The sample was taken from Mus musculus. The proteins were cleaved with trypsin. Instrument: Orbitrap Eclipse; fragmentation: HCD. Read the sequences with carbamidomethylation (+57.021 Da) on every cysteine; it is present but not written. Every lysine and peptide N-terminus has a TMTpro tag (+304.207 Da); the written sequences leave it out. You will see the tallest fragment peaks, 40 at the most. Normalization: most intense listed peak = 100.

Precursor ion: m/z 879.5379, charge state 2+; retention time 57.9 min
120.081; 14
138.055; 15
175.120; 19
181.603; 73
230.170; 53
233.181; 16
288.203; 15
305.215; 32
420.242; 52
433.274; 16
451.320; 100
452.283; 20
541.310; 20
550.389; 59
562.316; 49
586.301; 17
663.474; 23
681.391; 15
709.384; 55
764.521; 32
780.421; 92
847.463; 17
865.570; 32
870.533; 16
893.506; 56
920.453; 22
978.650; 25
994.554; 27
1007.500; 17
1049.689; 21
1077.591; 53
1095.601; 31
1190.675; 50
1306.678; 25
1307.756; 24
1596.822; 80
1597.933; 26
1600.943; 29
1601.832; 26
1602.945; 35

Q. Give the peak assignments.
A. imm(F) at 120.08, whole tag at 305.22, b2 at 433.27, y1 at 451.32, y2 at 550.39, b3 at 562.32, y3 at 663.47, a4 at 681.39, b4 at 709.38, y4 at 764.52, b5 at 780.42, y5 at 865.57, precursor-H2O^2 at 870.53, b6 at 893.51, y6 at 978.65, b7 at 994.55, y7 at 1049.69, b8-H2O at 1077.59, b8 at 1095.60, b9-H2O at 1190.68, b10 at 1307.76

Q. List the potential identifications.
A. GAEFALTTIVK
Estimated confidence: firm
Could also be: none in contention

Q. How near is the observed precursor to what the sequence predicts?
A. Since the calculated m/z is 879.5365, the error works out to +1.6 ppm.

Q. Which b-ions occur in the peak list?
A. b2, b3, b4, b5, b6, b7, b8 and b10.